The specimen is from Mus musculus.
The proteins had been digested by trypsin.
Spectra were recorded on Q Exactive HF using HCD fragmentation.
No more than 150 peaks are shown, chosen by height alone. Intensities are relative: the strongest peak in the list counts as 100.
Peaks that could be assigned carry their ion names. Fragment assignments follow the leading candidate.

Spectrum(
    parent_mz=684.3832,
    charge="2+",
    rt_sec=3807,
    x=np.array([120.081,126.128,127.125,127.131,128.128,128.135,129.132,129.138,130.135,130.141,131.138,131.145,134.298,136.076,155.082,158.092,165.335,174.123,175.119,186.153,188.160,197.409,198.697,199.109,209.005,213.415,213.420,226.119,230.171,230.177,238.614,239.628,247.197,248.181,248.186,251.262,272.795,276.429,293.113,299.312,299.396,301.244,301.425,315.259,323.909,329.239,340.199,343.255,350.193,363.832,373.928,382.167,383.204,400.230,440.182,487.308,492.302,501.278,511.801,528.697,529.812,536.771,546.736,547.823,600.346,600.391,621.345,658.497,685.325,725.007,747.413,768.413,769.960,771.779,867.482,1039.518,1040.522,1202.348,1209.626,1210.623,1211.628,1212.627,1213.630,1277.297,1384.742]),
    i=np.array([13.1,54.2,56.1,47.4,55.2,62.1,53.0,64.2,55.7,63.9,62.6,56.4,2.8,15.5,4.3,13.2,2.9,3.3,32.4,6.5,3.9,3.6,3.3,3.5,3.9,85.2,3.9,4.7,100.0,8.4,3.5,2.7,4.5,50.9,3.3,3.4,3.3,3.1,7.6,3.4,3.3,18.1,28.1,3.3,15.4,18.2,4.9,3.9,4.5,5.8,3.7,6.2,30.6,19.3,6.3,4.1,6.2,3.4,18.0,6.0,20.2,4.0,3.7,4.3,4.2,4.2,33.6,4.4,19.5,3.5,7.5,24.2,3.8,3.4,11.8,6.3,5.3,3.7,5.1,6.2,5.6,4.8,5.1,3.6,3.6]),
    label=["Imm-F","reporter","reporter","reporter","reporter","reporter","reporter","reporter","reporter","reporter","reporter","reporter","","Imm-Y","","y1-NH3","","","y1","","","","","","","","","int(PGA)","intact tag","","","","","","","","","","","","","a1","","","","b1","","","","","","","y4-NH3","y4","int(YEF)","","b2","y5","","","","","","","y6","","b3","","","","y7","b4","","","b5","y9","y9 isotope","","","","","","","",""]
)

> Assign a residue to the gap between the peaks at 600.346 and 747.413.
Spacing 147.067 -> phenylalanine (F), residue mass 147.068.

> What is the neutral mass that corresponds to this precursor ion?
(m/z − 1.00728) × 2 = 1366.752 Da.

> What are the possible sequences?
- (tmt)-VYEFVTPGAR [0.99]

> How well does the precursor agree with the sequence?
The calculated value is m/z 684.3797, and the resulting error is +5.2 ppm.

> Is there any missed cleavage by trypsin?
Missed sites: 0.

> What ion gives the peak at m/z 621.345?
What appears at m/z 621.345 is b3, namely the first 3 residues (VYE), charge 1+.